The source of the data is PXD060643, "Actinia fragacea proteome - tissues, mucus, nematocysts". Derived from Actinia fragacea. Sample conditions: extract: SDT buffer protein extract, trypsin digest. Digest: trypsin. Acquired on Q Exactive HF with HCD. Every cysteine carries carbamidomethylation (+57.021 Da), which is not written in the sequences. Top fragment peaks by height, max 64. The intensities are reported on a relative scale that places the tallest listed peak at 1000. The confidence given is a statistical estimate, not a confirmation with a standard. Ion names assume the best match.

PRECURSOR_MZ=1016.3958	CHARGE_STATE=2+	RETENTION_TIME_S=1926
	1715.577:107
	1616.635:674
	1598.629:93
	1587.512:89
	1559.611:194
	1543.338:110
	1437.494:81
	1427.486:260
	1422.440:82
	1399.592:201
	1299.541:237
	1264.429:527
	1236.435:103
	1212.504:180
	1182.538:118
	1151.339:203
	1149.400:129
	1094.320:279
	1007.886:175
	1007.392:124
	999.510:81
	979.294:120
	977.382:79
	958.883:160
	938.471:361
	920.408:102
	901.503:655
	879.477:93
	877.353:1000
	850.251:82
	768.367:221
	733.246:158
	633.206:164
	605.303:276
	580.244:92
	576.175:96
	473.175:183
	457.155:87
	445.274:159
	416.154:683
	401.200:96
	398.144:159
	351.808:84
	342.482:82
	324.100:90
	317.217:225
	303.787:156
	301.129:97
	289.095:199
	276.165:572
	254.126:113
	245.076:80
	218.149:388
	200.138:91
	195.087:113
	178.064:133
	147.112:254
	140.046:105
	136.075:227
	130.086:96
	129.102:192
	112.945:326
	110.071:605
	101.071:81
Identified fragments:
m/z 147.112: y1 +K
m/z 218.149: y2 +A
m/z 317.217: y3 +V
m/z 445.274: y4 +Q
m/z 605.303: y5 +C
m/z 768.367: y6 +Y
m/z 938.471: y8 +GL
m/z 1182.538: y10 +ED
m/z 1399.592: y12 +GC
m/z 1559.611: y13 +C
m/z 1616.635: y14 +G
m/z 877.353: y15++ +H
m/z 958.883: y16++ +Y
m/z 416.154: b3 +DYH
m/z 473.175: b4 +G
m/z 633.206: b5 +C
m/z 850.251: b7 +GC
m/z 979.294: b8 +E
m/z 1094.320: b9 +D
m/z 1151.339: b10 +G
m/z 576.175: b10++
m/z 1264.429: b11 +L
m/z 1427.486: b12 +Y
m/z 1587.512: b13 +C
m/z 1715.577: b14 +Q
m/z 129.102: y1-H2O
m/z 130.086: y1-NH3
m/z 200.138: y2-H2O
m/z 1598.629: y14-H2O
m/z 398.144: b3-H2O
m/z 1236.435: a11
m/z 1007.392: parent-H2O++
m/z 1007.886: parent-NH3++
m/z 195.087: int. HG
m/z 245.076: int. ED
m/z 289.095: int. CQ
m/z 301.129: int. YH
m/z 324.100: int. YC
m/z 101.071: imm(Q)
m/z 110.071: imm(H)
m/z 136.075: imm(Y)
Peptide call: DYHGCGCEDGLYCQVAK (99%)
PTMs: only the fixed ones; Mass error: -7.4 ppm; Explained intensity: 71%; Backbone bonds with an ion: 15 of 16; From protein: Uncharacterized protein LOC116296195 (LOC116296195, A0A6P8I5M2); Residues: 71-87; Order taken from the database: G6-C7